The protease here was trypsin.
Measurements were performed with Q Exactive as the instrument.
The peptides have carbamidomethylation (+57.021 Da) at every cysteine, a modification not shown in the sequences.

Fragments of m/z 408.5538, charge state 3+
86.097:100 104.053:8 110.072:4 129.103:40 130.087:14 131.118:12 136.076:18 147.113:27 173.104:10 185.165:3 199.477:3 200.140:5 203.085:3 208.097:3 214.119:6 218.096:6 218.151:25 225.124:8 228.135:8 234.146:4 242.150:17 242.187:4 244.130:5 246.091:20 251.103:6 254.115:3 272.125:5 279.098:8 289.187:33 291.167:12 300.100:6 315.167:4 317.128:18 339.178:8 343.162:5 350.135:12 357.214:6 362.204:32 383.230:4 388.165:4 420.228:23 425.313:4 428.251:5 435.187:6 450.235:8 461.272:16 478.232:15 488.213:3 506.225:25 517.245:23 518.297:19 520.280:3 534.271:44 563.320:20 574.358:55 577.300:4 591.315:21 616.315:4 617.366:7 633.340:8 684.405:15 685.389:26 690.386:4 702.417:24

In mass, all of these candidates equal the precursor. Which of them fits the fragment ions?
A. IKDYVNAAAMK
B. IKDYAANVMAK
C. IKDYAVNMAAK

Choose C, IKDYAVNMAAK. A count of matched b and y ions gives 5 for A, 7 for B and 11 for C.

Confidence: 0.99
Fragment assignments: [(86.097, "Imm-L/I"), (104.053, "Imm-M"), (129.103, "y1-H2O"), (130.087, "y1-NH3"), (136.076, "Imm-Y"), (147.113, "y1"), (200.140, "y2-H2O"), (203.085, "int(MA)"), (214.119, "int(VN)"), (218.096, "int(NM-CO)"), (218.151, "y2"), (242.187, "b2"), (244.130, "int(KD)"), (246.091, "int(NM)"), (251.103, "int(DY-CO)"), (279.098, "int(DY)"), (289.187, "y3"), (317.128, "int(NMA)"), (350.135, "int(DYA)"), (357.214, "b3"), (388.165, "int(NMAA)"), (420.228, "y4"), (478.232, "int(KDYA)"), (517.245, "y5-NH3"), (520.280, "b4"), (534.271, "y5"), (563.320, "a5"), (591.315, "b5"), (616.315, "y6-NH3"), (633.340, "y6"), (690.386, "b6")]